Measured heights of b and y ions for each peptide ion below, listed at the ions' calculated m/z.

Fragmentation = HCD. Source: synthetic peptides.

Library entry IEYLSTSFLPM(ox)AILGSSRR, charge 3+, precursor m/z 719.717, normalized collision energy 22
175.119 1 <y1>
243.134 71 <b2>
406.197 46 <b3>
519.281 17 <b4>
552.303 6 <y10^2+>
562.306 1 <y5>
606.313 6 <b5>
608.845 6 <y11^2+>
682.379 23 <y12^2+>
707.361 2 <b6>
725.895 29 <y13^2+>
776.419 38 <y14^2+>
794.393 1 <b7>
819.935 100 <y15^2+>
876.477 33 <y16^2+>
958.009 66 <y17^2+>
1022.530 8 <y18^2+>
1054.546 1 <b9>

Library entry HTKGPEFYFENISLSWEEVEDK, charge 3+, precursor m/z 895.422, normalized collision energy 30
147.113 37 <y1>
239.114 12 <b2>
391.182 18 <y3>
618.788 16 <b10^2+>
619.293 31 <y5>
675.809 33 <b11^2+>
732.351 13 <b12^2+>
748.336 16 <y6>
775.867 18 <b13^2+>
797.394 24 <b7>
934.415 30 <y7>
960.457 16 <b8>
1021.447 71 <y8>
1107.526 20 <b9>
1134.531 33 <y9>
1221.563 100 <y10>
1334.647 16 <y11>
1350.611 21 <b11>

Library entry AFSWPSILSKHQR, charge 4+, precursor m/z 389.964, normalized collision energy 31
175.119 89 <y1>
219.113 25 <b2>
220.622 19 <y3^2+>
284.669 11 <y4^2+>
303.178 21 <y2>
306.145 17 <b3>
328.185 43 <y5^2+>
355.877 15 <y9^3+>
384.727 84 <y6^2+>
440.236 77 <y3>
441.269 25 <y7^2+>
484.785 50 <y8^2+>
533.312 83 <y9^2+>
568.331 32 <y4>
626.352 13 <y10^2+>
655.363 100 <y5>
768.448 67 <y6>
881.532 9 <y7>
968.564 14 <y8>

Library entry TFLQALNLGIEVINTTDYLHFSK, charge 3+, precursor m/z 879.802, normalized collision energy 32
147.113 4 <y1>
234.145 11 <y2>
249.123 100 <b2>
362.207 18 <b3>
381.213 24 <y3>
397.713 1 <y6^2+>
490.266 7 <b4>
505.751 2 <y8^2+>
518.272 38 <y4>
556.275 1 <y9^2+>
561.303 12 <b5>
613.296 4 <y10^2+>
631.356 12 <y5>
669.838 2 <y11^2+>
674.387 5 <b6>
719.372 2 <y12^2+>
783.894 2 <y13^2+>
788.430 5 <b7>
794.420 19 <y6>
868.946 4 <y15^2+>
901.514 7 <b8>
909.446 13 <y7>
925.488 5 <y16^2+>
958.536 8 <b9>
982.510 3 <y17^2+>
1010.494 20 <y8>
1039.052 3 <y18^2+>
1071.620 2 <b10>
1074.570 3 <y19^2+>
1111.542 18 <y9>
1138.600 2 <y20^2+>
1200.662 3 <b11>
1225.585 49 <y10>
1338.669 36 <y11>
1437.737 16 <y12>
1566.780 22 <y13>
1679.864 4 <y14>
1736.885 13 <y15>
1849.969 2 <y16>
1964.012 1 <y17>

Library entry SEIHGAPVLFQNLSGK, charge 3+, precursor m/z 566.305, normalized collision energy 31
147.113 6 <y1>
204.134 12 <y2>
217.082 2 <b2>
291.166 24 <y3>
298.145 2 <b6^2+>
323.680 4 <y6^2+>
346.672 25 <b7^2+>
396.206 5 <b8^2+>
397.214 18 <y7^2+>
404.250 13 <y4>
452.748 5 <b9^2+>
453.756 4 <y8^2+>
467.225 11 <b4>
518.293 41 <y5>
524.246 10 <b5>
526.282 3 <b10^2+>
551.816 1 <y10^2+>
595.283 71 <b6>
646.352 51 <y6>
684.375 1 <y13^2+>
692.336 9 <b7>
791.405 100 <b8>
793.420 100 <y7>
904.489 44 <b9>
906.504 33 <y8>
1005.573 1 <y9>
1051.557 4 <b10>